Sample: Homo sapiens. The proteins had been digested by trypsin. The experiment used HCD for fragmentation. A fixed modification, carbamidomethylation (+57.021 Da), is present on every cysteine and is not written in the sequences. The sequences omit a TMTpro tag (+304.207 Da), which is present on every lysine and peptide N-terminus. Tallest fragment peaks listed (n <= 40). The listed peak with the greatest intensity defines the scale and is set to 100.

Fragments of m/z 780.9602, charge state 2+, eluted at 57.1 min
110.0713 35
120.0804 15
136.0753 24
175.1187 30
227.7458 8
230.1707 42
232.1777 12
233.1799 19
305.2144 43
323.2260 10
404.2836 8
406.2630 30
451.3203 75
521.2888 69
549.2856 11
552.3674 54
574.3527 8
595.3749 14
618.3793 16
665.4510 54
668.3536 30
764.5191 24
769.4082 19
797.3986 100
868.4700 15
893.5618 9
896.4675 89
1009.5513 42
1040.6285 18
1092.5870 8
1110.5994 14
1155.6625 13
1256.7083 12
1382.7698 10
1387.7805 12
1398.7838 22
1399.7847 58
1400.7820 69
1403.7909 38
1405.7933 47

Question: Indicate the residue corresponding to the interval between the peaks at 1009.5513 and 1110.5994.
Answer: The difference is 101.0481, which corresponds to threonine (T), residue mass 101.0477.

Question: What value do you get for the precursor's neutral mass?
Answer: The neutral mass is 1559.906 Da, from (m/z − 1.00728) × 2.

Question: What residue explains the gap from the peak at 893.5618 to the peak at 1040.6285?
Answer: Gap of 147.0667 observed, consistent with residue mass 147.0684 for phenylalanine (F).

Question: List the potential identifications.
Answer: TDFEVLTK
Match probability: 99%
Also possible: none

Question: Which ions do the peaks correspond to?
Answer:
- 797.40: b4+
- 896.47: b5+
- 451.32: y1+
- 521.29: b2+
- 552.37: y2+
- 665.45: y3+
- 305.21: cleaved tag
- 1009.55: b6+
- 406.26: b1+
- 668.35: b3+
- 764.52: y4+
- 769.41: a4+
- 1040.63: y6+
- 120.08: imm F
- 868.47: a5+
- 1110.60: b7+
- 1155.66: y7+
- 893.56: y5+
- 1092.59: b7-H2O+

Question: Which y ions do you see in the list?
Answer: y1, y2, y3, y4, y5, y6 and y7.

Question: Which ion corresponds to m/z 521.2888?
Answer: Assignment for m/z 521.2888: b2+, i.e. the first 2 residues (TD), charge 1+.

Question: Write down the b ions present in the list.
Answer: b1, b2, b3, b4, b5, b6 and b7.